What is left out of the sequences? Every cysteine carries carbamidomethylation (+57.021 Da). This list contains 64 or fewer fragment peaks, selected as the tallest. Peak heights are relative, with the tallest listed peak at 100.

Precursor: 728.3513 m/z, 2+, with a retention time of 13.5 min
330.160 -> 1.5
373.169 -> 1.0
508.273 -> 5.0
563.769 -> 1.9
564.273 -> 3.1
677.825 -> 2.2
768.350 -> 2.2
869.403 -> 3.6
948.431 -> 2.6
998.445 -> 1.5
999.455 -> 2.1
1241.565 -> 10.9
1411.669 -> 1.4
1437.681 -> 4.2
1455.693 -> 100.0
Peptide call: TIDKETMEPTYK - almost certain, 99%
Modified residues: none | Molecular formula: C63H102N14O23S | Intensity explained: 93% | Bonds covered: 7 of 11 | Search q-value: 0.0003 | Residues whose order the peaks leave open: M7-E8, P9-K12
Annotated peaks: y4 at 508.27; y6 at 768.35; y7 at 869.40; y8 at 998.45; y9++ at 563.77; y10 at 1241.57; y11++ at 677.83; b3 at 330.16; b8 at 948.43; p at 1455.69; int(DKE) at 373.17

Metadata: The proteins underwent trypsin digestion.